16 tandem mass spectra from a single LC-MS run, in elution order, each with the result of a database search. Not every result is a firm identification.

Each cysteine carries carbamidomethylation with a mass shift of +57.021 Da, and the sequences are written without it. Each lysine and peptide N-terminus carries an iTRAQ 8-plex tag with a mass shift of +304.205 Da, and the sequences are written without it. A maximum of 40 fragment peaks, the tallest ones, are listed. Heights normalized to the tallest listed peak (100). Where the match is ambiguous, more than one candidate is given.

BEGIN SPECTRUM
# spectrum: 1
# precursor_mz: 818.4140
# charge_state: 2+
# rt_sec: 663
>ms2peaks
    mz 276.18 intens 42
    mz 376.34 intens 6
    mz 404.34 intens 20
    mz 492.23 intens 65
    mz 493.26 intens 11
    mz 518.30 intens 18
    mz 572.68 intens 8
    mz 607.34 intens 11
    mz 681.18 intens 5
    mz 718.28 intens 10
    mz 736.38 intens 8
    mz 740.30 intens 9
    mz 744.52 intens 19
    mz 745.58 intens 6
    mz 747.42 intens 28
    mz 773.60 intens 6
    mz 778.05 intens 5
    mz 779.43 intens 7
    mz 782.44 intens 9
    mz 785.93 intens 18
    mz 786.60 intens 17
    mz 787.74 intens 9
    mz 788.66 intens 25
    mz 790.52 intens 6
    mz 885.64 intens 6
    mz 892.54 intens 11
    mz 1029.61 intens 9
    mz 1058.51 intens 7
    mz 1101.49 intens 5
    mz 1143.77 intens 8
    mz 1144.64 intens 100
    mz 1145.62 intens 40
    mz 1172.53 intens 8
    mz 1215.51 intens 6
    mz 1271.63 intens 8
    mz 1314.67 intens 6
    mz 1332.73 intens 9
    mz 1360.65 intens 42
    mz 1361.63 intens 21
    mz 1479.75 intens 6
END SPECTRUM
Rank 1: VNPEREDSETR - confident, 99%
Modified residues: only the fixed ones
Precursor mass error: -2.0 ppm
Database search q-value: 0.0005
Neutral mass: 1634.813 Da
Stretches of unproven order: P3-E4, S8-E9, T10-R11
Assigned peaks: 276.18 y2; 376.34 a1; 404.34 b1; 492.23 y4; 493.26 y4 M+1; 518.30 b2; 607.34 y5; 718.28 y6-H2O; 736.38 y6; 744.52 b4; 745.58 b4 M+1; 892.54 y7; 1029.61 b6; 1101.49 y9-NH3; 1144.64 b7; 1145.62 b7 M+1; 1215.51 y10-NH3; 1332.73 a9; 1360.65 b9; 1361.63 b9 M+1

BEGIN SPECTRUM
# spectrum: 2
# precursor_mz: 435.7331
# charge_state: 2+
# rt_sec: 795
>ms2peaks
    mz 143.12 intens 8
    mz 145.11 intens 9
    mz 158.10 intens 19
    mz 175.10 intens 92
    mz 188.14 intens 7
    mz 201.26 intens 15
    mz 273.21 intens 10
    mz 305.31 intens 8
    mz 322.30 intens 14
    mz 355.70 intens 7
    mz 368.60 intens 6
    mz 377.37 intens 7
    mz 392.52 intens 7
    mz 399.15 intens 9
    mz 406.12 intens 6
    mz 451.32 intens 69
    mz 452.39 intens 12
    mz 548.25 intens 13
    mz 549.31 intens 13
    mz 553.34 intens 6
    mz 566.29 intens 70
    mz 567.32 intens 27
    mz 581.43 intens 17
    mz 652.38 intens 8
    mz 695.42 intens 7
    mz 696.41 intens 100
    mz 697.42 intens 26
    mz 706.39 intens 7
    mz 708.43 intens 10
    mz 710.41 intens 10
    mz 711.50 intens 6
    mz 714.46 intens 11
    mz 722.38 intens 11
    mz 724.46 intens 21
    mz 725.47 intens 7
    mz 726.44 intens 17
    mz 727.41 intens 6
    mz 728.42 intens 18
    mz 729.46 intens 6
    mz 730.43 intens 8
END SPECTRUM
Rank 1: no peptide assigned
Neutral mass: 869.452 Da

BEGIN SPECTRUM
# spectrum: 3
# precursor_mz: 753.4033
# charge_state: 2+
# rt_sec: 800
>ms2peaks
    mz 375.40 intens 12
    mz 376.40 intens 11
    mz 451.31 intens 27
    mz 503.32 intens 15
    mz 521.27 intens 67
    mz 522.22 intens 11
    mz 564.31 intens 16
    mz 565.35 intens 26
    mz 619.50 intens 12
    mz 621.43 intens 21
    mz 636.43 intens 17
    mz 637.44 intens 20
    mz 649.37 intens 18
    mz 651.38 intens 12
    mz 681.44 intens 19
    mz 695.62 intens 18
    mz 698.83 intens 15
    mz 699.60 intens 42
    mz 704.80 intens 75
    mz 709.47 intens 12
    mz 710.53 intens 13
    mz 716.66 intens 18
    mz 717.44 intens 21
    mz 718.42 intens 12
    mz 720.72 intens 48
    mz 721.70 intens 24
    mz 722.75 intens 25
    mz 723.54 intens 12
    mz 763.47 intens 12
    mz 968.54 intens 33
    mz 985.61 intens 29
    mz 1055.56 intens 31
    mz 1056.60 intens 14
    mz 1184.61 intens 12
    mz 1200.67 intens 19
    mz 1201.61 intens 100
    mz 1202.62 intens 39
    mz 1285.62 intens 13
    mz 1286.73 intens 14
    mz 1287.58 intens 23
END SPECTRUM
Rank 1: TDQNYEK - possible, 50%; or something unlisted - possible, 50%
Neutral mass: 1504.792 Da
Assigned peaks: 451.31 y1; 503.32 b2-H2O; 521.27 b2; 522.22 b2 M+1; 621.43 a3; 649.37 b3; 763.47 b4; 968.54 y5-NH3; 985.61 y5; 1055.56 b6; 1056.60 b6 M+1

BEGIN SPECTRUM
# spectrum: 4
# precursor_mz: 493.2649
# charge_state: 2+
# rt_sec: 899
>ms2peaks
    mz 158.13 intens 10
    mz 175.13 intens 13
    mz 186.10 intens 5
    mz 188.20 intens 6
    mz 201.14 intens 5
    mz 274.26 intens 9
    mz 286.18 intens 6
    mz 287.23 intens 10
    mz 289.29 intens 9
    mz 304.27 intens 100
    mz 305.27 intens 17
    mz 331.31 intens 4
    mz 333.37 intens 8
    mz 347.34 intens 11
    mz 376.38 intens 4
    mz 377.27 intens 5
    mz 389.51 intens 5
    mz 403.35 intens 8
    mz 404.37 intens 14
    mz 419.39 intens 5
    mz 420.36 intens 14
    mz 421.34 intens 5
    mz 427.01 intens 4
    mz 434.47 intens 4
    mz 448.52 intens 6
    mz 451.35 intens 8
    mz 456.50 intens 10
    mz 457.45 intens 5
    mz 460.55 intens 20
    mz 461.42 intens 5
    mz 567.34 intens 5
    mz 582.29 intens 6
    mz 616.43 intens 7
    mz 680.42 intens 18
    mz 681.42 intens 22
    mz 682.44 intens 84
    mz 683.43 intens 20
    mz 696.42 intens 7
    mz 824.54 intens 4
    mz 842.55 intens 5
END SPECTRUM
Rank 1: unknown
Neutral mass: 984.515 Da

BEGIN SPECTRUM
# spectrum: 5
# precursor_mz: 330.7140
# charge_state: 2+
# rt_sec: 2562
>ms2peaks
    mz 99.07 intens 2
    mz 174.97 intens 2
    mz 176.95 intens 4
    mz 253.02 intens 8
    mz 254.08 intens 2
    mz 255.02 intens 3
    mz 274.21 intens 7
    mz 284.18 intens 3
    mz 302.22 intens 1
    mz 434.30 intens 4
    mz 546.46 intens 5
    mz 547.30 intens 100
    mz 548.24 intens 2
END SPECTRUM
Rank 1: unidentified
Neutral mass: 659.413 Da

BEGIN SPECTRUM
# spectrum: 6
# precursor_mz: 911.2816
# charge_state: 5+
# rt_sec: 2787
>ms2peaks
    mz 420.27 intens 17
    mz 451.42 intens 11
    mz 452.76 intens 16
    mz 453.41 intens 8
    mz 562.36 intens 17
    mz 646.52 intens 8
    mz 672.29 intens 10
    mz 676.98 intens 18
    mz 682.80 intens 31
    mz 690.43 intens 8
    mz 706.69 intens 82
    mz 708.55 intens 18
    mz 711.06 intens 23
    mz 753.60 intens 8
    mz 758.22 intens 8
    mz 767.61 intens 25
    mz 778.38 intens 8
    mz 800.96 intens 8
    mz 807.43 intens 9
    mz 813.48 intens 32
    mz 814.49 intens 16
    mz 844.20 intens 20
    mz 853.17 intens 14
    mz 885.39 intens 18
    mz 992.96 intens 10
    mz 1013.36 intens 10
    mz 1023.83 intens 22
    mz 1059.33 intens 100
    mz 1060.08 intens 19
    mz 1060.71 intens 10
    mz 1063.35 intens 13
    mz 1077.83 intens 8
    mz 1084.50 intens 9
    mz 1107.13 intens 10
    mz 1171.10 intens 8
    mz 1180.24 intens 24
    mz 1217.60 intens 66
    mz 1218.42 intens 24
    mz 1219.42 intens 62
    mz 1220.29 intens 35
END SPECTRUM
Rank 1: NGLSHPKPDSSSTQAPGEESETEKEIPVEQK - probable, 90%
Modified residues: only the fixed ones
Precursor mass error: -6.6 ppm
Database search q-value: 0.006
Neutral mass: 4551.372 Da
Stretches of unproven order: N1-K7, P8-D9, S10-A15, G17-E18, S20-I26, E29-Q30
Assigned peaks: 451.42 y1; 452.76 y5++; 562.36 y2-NH3; 672.29 b7++; 690.43 y3-H2O; 708.55 y3; 778.38 b9++; 807.43 y4; 813.48 b5 or y16+++; 1013.36 y12++; 1077.83 y13++; 1107.13 b16++; 1171.10 y15++; 1219.42 y16++

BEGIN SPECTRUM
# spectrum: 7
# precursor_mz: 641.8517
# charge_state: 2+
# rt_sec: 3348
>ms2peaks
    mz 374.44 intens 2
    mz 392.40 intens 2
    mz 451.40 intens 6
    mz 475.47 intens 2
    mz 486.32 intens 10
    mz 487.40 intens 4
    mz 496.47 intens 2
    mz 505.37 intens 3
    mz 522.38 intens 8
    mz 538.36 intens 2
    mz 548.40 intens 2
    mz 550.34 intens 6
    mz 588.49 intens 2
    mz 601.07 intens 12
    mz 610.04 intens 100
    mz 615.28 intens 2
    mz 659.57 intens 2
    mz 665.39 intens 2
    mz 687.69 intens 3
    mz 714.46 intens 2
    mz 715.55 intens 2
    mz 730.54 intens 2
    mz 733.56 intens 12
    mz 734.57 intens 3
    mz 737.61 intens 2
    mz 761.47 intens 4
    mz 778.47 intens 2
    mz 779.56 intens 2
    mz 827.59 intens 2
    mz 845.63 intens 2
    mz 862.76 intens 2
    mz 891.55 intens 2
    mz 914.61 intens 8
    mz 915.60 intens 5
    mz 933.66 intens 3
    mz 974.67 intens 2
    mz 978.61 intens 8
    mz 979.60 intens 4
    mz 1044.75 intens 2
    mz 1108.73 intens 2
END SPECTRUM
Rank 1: SILDM[+15.9949]VER - probable, 90%
Modified residues: oxidation on M5
Precursor mass error: -1.3 ppm
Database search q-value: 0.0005
Neutral mass: 1281.689 Da
Stretches of unproven order: L3-D4, M5-V6
Assigned peaks: 392.40 b1; 505.37 b2; 550.34 y4; 733.56 b4; 734.57 b4 M+1; 761.47 y6-NH3; 891.55 y7; 979.60 b6; 1108.73 b7

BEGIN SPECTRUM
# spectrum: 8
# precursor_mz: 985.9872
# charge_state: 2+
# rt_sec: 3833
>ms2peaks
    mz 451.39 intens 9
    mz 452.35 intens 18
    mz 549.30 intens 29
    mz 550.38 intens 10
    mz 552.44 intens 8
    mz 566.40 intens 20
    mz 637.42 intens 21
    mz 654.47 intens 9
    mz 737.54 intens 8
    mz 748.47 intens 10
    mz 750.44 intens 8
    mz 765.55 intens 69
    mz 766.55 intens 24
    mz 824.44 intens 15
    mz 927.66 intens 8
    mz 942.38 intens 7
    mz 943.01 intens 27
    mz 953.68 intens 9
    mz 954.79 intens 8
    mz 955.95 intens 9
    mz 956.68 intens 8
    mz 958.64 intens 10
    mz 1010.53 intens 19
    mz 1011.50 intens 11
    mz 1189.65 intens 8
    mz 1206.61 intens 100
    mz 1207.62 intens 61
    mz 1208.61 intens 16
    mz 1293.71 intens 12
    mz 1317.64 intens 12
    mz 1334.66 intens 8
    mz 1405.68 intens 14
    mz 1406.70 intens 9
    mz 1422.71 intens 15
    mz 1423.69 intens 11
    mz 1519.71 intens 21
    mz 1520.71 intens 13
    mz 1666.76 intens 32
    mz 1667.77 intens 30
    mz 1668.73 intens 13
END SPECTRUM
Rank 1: FNAQPVGECDFNIR - confident, 99%
Modified residues: only the fixed ones
Precursor mass error: -1.2 ppm
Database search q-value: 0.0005
Neutral mass: 1969.960 Da
Stretches of unproven order: P5-V6, G7-E8, C9-D10, F11-R14
Assigned peaks: 452.35 b1; 549.30 b2-NH3 or y4; 566.40 b2; 637.42 b3; 737.54 a4; 748.47 b4-NH3; 765.55 b4; 766.55 b4 M+1; 824.44 y6; 1010.53 y8; 1011.50 y8 M+1; 1189.65 y10-NH3; 1206.61 y10; 1207.62 y10 M+1; 1317.64 y11-NH3; 1334.66 y11; 1405.68 y12; 1406.70 y12 M+1; 1422.71 b10; 1423.69 b10 M+1; 1519.71 y13; 1520.71 y13 M+1; 1666.76 b12-NH3; 1667.77 b12-NH3 M+1

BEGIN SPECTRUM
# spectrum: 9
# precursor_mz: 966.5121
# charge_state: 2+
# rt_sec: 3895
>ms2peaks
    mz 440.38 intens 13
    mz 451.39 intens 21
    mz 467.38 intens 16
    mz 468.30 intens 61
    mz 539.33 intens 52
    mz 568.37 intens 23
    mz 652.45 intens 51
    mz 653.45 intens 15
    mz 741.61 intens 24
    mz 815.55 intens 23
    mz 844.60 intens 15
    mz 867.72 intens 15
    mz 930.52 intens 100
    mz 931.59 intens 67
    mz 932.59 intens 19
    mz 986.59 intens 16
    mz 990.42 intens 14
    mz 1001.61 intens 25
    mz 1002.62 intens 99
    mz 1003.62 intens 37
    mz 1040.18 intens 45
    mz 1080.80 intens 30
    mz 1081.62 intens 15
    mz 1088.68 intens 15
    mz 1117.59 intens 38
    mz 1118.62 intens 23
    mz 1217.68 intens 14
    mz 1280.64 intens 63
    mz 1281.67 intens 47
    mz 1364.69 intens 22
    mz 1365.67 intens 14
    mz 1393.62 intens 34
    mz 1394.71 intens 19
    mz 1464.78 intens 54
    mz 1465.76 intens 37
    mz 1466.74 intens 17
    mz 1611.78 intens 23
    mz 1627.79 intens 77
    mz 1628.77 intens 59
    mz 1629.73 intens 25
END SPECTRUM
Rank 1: no reliable match
Neutral mass: 1931.010 Da

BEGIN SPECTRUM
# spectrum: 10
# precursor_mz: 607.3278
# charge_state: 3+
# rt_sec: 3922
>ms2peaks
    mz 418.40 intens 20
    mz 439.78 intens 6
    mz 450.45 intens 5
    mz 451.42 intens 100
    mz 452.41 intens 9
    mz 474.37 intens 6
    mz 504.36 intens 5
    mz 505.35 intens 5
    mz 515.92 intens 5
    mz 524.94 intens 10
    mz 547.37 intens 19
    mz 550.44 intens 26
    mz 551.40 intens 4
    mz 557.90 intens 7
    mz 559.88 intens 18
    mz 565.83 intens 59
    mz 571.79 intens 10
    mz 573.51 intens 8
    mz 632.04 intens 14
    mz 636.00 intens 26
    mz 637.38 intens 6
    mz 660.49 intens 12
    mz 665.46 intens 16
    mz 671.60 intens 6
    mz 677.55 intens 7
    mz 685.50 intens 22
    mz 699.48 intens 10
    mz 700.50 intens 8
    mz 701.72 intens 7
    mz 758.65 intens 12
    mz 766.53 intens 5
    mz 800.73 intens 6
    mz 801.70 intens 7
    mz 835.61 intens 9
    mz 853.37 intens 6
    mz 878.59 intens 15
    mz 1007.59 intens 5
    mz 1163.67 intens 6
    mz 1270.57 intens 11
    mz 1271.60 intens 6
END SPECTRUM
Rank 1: no reliable match
Neutral mass: 1818.962 Da

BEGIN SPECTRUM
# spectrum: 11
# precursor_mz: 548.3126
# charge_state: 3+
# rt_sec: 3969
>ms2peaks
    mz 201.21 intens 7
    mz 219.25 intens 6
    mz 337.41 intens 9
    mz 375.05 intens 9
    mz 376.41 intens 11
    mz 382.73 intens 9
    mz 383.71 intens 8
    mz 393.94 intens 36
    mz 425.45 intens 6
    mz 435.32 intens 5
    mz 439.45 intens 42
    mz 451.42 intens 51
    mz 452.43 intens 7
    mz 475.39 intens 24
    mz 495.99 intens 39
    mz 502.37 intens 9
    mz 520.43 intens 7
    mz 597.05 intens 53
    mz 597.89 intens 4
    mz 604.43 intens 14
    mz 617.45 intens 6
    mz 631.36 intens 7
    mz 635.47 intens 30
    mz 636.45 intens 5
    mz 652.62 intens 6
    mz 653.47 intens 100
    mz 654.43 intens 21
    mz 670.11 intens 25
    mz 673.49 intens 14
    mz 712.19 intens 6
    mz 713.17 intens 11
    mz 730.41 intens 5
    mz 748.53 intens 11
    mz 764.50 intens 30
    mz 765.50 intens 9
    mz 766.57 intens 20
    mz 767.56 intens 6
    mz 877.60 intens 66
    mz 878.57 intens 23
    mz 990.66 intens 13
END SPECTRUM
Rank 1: AVECLLDSK - confident, 99%
Modified residues: only the fixed ones
Precursor mass error: -3.7 ppm
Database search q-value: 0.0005
Neutral mass: 1641.916 Da
Stretches of unproven order: D7-S8
Assigned peaks: 375.05 y4-H2O++; 376.41 b1; 382.73 b4++; 439.45 b5++; 451.42 y1; 452.43 y1 M+1; 475.39 b2; 495.99 b6++; 597.05 b8++; 604.43 b3; 635.47 y3-H2O; 653.47 y3; 654.43 y3 M+1; 748.53 y4-H2O; 764.50 b4; 765.50 b4 M+1; 766.57 y4; 767.56 y4 M+1; 877.60 b5; 878.57 b5 M+1; 990.66 b6

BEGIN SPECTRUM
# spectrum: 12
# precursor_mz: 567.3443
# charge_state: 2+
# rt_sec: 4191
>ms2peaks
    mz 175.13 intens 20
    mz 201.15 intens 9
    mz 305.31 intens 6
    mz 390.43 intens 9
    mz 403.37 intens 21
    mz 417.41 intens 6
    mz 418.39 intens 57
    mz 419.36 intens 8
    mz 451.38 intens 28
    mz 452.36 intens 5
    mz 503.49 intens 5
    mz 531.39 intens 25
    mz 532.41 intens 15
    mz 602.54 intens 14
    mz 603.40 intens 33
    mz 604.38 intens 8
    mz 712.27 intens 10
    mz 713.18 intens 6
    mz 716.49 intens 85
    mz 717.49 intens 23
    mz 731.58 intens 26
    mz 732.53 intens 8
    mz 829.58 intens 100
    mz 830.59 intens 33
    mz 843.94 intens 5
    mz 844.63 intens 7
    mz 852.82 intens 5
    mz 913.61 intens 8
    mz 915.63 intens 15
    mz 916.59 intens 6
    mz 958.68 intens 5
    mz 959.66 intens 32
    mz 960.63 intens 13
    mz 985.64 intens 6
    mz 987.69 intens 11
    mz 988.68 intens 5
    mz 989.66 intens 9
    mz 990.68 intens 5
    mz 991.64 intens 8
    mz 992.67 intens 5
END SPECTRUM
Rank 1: LLAELDR - probable, 90%
Modified residues: only the fixed ones
Precursor mass error: -1.6 ppm
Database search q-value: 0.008
Neutral mass: 1132.674 Da
Stretches of unproven order: none
Assigned peaks: 175.13 y1; 390.43 a1; 403.37 y3; 418.39 b1; 419.36 b1 M+1; 503.49 a2; 531.39 b2; 602.54 b3; 603.40 y5; 604.38 y5 M+1; 716.49 y6; 717.49 y6 M+1; 731.58 b4; 732.53 b4 M+1; 844.63 b5; 959.66 b6; 960.63 b6 M+1

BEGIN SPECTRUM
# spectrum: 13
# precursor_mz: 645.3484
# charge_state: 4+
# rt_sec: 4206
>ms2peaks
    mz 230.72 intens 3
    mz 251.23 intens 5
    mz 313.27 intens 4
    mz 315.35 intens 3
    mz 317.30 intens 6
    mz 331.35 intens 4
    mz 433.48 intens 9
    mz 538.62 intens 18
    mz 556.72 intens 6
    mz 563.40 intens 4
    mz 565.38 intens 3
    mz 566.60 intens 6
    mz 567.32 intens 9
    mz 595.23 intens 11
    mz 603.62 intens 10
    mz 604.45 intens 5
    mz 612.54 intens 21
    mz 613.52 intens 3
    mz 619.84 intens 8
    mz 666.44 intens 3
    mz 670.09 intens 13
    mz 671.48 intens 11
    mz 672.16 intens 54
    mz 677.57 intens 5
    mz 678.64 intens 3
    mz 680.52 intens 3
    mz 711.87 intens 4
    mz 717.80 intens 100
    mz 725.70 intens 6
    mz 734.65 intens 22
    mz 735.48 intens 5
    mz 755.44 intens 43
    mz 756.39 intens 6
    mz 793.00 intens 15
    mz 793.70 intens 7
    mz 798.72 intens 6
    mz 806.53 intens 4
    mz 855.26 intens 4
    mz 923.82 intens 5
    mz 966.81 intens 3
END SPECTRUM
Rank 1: unidentified
Neutral mass: 2577.364 Da

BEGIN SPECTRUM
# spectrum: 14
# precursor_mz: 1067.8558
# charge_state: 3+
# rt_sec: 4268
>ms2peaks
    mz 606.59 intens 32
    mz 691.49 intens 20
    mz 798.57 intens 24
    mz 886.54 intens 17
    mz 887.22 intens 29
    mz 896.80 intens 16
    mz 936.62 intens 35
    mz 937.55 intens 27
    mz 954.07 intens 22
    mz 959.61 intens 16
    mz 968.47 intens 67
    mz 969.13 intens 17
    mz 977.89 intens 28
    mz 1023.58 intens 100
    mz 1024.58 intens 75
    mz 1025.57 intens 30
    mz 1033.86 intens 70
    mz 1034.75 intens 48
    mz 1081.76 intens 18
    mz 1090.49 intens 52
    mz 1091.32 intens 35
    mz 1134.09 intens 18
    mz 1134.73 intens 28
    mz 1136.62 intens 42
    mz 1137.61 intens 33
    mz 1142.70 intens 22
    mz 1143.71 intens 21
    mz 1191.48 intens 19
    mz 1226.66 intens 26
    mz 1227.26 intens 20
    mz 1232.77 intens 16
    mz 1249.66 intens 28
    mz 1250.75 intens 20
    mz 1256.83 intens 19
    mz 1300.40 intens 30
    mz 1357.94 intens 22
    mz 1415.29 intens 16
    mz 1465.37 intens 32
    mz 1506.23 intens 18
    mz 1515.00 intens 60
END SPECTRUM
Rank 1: GHADSVTGLSLSSEGSYLLSNAM[+15.9949]DNTVR - possible, 60%; or something unlisted - possible, 40%
Neutral mass: 3200.546 Da
Assigned peaks: 886.54 b16-H2O++; 887.22 y16++; 936.62 y8; 937.55 y8 M+1; 1023.58 y9; 1024.58 y9 M+1; 1033.86 b18++; 1090.49 b19++; 1136.62 y10; 1137.61 y10 M+1; 1142.70 b9; 1249.66 y11; 1250.75 y11 M+1

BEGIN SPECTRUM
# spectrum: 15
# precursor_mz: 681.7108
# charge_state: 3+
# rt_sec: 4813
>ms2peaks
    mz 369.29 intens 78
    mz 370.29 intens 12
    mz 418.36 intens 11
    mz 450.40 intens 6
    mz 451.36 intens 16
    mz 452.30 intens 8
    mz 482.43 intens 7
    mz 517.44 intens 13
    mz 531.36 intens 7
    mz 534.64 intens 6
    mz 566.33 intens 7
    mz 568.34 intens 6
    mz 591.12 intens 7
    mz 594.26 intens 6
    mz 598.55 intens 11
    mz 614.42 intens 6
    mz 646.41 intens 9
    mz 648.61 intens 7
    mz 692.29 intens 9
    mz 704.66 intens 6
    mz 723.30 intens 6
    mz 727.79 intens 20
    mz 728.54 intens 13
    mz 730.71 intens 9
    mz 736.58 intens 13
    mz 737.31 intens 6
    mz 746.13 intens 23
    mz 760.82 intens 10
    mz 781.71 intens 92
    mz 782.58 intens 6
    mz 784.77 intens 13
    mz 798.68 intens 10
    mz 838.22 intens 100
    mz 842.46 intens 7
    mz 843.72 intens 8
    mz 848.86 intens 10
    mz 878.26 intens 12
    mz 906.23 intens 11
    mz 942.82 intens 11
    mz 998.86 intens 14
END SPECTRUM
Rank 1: not identified
Neutral mass: 2042.111 Da

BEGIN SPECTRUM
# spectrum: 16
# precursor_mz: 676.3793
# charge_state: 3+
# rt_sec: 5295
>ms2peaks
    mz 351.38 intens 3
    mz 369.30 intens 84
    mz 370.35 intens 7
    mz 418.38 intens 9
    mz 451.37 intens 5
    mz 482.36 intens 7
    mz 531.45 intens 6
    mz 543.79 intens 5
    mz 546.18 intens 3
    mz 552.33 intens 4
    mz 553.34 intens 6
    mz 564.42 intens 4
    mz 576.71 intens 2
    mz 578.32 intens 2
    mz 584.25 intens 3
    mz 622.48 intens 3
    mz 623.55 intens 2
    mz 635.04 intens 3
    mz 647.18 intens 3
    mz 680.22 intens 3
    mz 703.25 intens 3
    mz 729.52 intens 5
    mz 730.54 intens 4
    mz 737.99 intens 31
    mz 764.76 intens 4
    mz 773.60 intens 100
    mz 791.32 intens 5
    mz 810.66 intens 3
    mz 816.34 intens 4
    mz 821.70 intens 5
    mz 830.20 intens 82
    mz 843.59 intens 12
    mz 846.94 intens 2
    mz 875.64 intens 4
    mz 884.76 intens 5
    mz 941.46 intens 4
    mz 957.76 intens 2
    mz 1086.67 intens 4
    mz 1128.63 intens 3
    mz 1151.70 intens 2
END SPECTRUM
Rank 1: IIQALNECLDALPPR - confident, 99%
Modified residues: only the fixed ones
Precursor mass error: -1.3 ppm
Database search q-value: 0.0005
Neutral mass: 2026.116 Da
Stretches of unproven order: Q3-L5, C8-D10, P13-R15
Assigned peaks: 369.30 y3; 370.35 y3 M+1; 418.38 b1; 482.36 y4; 531.45 b2; 553.34 y5; 737.99 b10++; 773.60 b11++; 830.20 b12++; 843.59 b5; 941.46 y8; 957.76 b6; 1086.67 b7

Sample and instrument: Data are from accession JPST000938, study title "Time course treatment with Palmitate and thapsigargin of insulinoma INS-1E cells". Derived from Rattus rattus. Sample details: material: INS-1E insulinoma cells; strain: INS-1E. Digestion protease: trypsin. Mass spectrometer LTQ Orbitrap Velos, fragmentation CID. Fragment tolerance: 0.5 m/z.